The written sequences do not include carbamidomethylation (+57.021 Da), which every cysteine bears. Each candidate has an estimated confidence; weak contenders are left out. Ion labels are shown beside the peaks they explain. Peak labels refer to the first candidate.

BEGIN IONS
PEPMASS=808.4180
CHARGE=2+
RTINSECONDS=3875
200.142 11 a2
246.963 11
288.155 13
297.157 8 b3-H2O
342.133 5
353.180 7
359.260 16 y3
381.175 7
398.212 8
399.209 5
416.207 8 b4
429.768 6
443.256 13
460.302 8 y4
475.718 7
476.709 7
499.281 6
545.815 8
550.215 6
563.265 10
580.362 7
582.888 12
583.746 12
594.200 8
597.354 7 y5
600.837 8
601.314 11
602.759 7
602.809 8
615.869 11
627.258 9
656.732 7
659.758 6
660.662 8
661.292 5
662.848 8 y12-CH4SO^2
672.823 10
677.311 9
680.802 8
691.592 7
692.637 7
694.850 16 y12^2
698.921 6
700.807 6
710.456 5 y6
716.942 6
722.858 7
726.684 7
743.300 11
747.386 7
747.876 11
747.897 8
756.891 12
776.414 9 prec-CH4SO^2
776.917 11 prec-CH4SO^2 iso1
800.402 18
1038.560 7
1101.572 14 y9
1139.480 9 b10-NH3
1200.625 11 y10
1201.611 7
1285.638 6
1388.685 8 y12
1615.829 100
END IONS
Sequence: NLSTVM(ox)DEIHTVLK
Assignment confidence: 0.90
Not ruled out: n/a
Modifications: oxidation on M6
Molecular formula: C69H118N18O24S
Mass error: -4.5 ppm
Bond coverage: 7 of 13
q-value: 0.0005
Measured neutral mass: 1614.821 Da

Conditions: Sample source (organism): Bos taurus. Sample conditions: material: pool of 4 embryos; time: blastocyst. Digest: trypsin. The instrument in this experiment was timsTOF.